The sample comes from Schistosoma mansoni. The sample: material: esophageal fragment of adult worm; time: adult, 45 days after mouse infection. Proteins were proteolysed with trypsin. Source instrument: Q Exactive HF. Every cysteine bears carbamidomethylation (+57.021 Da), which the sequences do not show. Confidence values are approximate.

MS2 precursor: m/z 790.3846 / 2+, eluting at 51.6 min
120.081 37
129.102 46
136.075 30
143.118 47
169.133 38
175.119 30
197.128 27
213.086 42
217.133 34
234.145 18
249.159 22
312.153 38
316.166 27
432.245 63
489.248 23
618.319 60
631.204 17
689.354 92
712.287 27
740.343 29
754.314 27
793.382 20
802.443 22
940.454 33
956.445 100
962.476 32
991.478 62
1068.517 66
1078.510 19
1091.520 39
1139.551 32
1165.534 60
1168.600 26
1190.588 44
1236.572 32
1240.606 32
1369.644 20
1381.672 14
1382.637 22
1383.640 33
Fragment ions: 991.478 is y9, 1078.510 is y10 +S, 1165.534 is y11 +S, 1236.572 is y12 +A, 1383.640 is y13 +F, 197.128 is b2 +VP, 129.102 is y1-18, 169.133 is a2, 316.166 is int(PFA), 120.081 is F immonium
Best candidate: VPFASSPMDTVTEAK - highly likely, 90%
Mods: none
Elemental formula: C69H110N16O24S
Mass error: -3.4 ppm
Intensity explained: 26%
Protein match: Inosine-5'-monophosphate dehydrogenase (G4V9I5)
Position in protein: 58-72
Taxon: Schistosoma mansoni
Precursor neutral mass: 1578.755 Da